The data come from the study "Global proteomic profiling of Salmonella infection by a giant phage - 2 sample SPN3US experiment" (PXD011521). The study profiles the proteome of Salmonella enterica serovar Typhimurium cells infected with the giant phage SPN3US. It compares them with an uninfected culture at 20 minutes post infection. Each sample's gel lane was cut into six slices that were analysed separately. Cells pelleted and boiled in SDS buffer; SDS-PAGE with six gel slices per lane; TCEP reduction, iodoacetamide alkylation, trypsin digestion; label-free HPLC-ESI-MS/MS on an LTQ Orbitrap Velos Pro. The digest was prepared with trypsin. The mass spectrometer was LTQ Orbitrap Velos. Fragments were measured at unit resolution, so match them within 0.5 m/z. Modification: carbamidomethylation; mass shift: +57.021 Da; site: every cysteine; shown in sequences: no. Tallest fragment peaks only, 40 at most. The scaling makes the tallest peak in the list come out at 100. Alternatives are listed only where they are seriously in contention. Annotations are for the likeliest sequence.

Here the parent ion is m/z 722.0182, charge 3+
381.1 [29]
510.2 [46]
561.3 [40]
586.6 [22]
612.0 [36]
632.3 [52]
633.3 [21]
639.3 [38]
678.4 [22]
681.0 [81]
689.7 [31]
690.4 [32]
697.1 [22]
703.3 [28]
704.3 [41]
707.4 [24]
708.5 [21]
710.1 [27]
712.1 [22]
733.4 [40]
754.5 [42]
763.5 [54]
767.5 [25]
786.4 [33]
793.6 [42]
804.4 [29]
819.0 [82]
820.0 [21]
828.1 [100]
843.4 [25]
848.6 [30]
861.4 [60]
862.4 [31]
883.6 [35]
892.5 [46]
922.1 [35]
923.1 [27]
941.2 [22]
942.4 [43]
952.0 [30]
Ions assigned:
632.3: y_6
733.4: y_7
804.4: y_8
861.4: y_9
612.0: y_12²⁺
689.7: y_14²⁺
763.5: y_15²⁺
828.1: y_16²⁺
892.5: y_17²⁺
381.1: b_4
510.2: b_5
639.3: b_6
786.4: b_7
843.4: b_8
942.4: b_9
681.0: b_13²⁺
952.0: b_19²⁺
707.4: b_14-H2O²⁺
793.6: b_16-H2O²⁺
561.3: y_5 or y_11²⁺
633.3: y_6 M+1
862.4: y_9 M+1
Best hit: (pyro)-QGVLEEFGVTM(ox)IGATADAIDK, firm, 99%
Chemical formula: C94H150N22O34S
Precursor mass error: -3.6 ppm
Matched intensity: 63%
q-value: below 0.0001
Precursor neutral mass: 2163.033 Da
Residues whose order the peaks leave open: Q1-L4, T10-I12, A16-I19, D20-K21